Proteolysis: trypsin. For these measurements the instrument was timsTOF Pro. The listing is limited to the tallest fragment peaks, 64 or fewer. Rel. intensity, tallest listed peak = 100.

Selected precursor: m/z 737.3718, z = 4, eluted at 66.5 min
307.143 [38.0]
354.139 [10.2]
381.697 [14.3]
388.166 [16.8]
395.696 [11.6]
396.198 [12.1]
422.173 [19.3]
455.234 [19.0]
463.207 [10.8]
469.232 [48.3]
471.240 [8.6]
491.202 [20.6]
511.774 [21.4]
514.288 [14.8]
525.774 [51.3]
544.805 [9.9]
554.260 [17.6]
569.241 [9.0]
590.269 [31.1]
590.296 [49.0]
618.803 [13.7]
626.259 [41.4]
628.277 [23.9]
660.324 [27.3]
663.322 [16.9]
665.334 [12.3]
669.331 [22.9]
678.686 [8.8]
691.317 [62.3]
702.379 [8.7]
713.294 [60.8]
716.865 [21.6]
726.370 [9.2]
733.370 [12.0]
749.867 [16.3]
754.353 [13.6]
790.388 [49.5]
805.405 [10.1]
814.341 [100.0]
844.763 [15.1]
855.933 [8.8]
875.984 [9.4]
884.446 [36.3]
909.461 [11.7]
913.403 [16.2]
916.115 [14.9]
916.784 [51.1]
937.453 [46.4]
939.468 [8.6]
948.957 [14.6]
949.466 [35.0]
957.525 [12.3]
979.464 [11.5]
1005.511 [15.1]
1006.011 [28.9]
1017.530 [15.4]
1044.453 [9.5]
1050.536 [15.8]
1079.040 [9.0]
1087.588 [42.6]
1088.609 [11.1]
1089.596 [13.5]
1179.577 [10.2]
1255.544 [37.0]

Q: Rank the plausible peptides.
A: SLSEHHVFLEGTLLKPNMVTSGFDC(cam)K - firm, 99%

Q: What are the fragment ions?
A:
814.34: y7
691.32: b6
713.29: y6
525.77: b9 2+
790.39: b7
590.30: b10 2+
469.23: b8 2+
937.45: b8
626.26: y5
307.14: y2
1255.54: y11
884.45: y16 2+
1006.01: y18 2+ isotope
660.32: b12-H2O 2+
628.28: y11 2+
669.33: b12 2+
716.87: b13-H2O 2+
491.20: int. SEHH
422.17: y3
554.26: b5
663.32: a6
913.40: y8
1050.54: b9
1017.53: b18 2+
1005.51: y18 2+
916.12: y24 3+
948.96: y17 2+
618.80: b11 2+
909.46: a8
395.70: b7 2+
354.14: int. SEH
1179.58: b10
805.41: y14 2+
1044.45: y9
569.24: y4
1079.04: y19 2+
855.93: y15 2+
678.69: b18 3+
471.24: int. KPNM

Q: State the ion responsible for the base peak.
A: The peak at m/z 814.341 is y7: the last 7 residues (TSGFDCK), charge 1+.

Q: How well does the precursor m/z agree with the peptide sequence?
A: Error +5.6 ppm vs. calculated m/z 737.3677.

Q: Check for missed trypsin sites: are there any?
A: Missed cleavages: none.